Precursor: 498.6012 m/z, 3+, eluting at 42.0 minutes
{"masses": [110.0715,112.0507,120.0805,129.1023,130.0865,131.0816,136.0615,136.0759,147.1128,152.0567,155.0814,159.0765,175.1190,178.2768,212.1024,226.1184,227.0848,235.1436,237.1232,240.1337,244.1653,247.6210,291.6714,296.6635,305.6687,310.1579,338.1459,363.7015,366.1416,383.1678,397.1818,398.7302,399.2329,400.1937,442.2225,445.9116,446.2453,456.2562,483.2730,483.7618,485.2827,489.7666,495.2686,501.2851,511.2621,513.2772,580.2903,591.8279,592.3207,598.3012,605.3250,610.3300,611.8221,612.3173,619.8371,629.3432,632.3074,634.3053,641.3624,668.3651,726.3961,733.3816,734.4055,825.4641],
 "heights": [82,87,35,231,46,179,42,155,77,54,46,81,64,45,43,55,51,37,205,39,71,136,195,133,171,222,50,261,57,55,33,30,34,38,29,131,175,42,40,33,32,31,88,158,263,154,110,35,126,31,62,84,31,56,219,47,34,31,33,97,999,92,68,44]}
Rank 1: SAPGGGNKVPQK(+226.08)K
Posterior probability: 0.90
Mods: biotinylation on K12
Chemical formula: C64H108N20O19S
Monoisotopic mass: 1492.7820 Da
Share of listed intensity explained: 52%
Bonds covered: 7 of 12
From protein: Nucleophosmin (Npm1, Q61937)
Position in protein: 143-155
Organism: Mus musculus
Residues the ladder does not order: S1-A2, G4-K8
Assigned peaks: 147.1128 y1; 501.2851 y2; 629.3432 y3; 726.3961 y4; 363.7015 y4++; 825.4641 y5; 619.8371 y10++; 668.3651 y11++; 445.9116 y11+++; 159.0765 b2; 129.1023 y1-H2O; 130.0865 y1-NH3; 483.2730 y2-H2O; 612.3173 y3-NH3; 131.0816 a2; 212.1024 int(PGG); 226.1184 int(APG); 383.1678 int(PGGGN); 399.2329 int(GNKV); 511.2621 int(PGGGNK); 580.2903 int(PQK(+226.08)); 446.2453 y11+++ iso1

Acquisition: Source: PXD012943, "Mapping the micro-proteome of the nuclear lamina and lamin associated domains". Sample: Mus musculus. Digestion was done with trypsin. Instrument and fragmentation method: LTQ Orbitrap, HCD.